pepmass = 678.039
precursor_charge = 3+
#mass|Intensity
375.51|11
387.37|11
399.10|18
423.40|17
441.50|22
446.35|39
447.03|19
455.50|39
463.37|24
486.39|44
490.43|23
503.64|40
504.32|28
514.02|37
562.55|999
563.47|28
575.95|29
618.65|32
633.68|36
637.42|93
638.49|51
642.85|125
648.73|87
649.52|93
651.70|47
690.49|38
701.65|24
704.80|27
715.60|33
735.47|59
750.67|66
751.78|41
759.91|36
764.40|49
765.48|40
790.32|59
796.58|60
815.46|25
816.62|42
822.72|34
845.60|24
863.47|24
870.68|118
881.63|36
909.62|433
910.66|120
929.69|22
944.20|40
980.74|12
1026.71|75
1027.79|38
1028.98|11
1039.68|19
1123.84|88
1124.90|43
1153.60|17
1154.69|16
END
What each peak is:
701.65: y6
816.62: y7 +D
929.69: y8 +L
1026.71: y9 +P
514.02: y9++
1123.84: y10 +P
562.55: y10++
796.58: b8
909.62: b9 +L
455.50: b9++
822.72: b16++
910.66: b9 isotope
1027.79: y9 isotope
1124.90: y10 isotope
Top candidate: [Acetyl]-VEGRPGASLPPLDLQALEK, strong
Modifications: acetylation on the N-terminus | Elemental formula: C90H150N24O29 | Share of listed intensity explained: 55% | Source protein: Pyruvate carboxylase, mitochondrial (PC, P11498) | Position in protein: 974-992 | Organism: Homo sapiens | Observed mass: 2031.095 Da | Stretches of unproven order: V1-S8, L14-A16, L17-K19

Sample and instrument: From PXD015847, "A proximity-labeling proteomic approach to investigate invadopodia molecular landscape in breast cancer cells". The biological source of the sample is Homo sapiens. For digestion, trypsin was used. The spectra were recorded on LTQ Orbitrap Velos. Fragments were measured at unit resolution, so match them within 0.5 m/z.